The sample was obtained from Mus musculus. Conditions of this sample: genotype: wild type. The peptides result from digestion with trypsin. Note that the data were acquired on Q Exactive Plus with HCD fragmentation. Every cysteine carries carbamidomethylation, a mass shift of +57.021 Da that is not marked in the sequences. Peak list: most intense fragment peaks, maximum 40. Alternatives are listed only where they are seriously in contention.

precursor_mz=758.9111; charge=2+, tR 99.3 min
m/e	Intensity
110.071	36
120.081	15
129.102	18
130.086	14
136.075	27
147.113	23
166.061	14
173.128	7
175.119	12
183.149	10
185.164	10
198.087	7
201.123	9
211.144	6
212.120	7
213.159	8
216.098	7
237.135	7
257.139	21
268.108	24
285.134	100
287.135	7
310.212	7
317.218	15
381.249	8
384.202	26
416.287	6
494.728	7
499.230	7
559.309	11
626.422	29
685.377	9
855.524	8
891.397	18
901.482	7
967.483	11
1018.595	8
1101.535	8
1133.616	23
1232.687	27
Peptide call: FHVN[+0.9840]YTQPLVAVK [0.99]
PTMs: deamidation on N4
Elemental formula: C72H109N17O19
Theoretical neutral mass: 1515.8086 Da
Share of listed intensity explained: 80%
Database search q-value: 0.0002
Protein match: Sodium/potassium-transporting ATPase subunit beta-2 (Atp1b2, P14231)
Residues: 235-247
Protein's organism: Mus musculus
Residues the ladder does not order: T6-Q7, A11-V12
Peak identities: 110.071 Imm-H | 120.081 Imm-F | 129.102 y1-H2O+ | 130.086 y1-NH3+ | 136.075 Imm-Y | 147.113 y1+ | 183.149 internal PL-CO | 185.164 internal LV-CO | 211.144 internal PL | 213.159 internal LV | 237.135 internal HV | 257.139 a2+ | 285.134 b2+ | 310.212 internal PLV | 317.218 y3+ | 381.249 internal PLVA | 384.202 b3+ | 416.287 y4+ | 494.728 b8++ | 499.230 b4+ | 626.422 y6+ | 685.377 y12++ | 855.524 y8+ | 891.397 b7+ | 1018.595 y9+ | 1101.535 b9+ | 1133.616 y10+ | 1232.687 y11+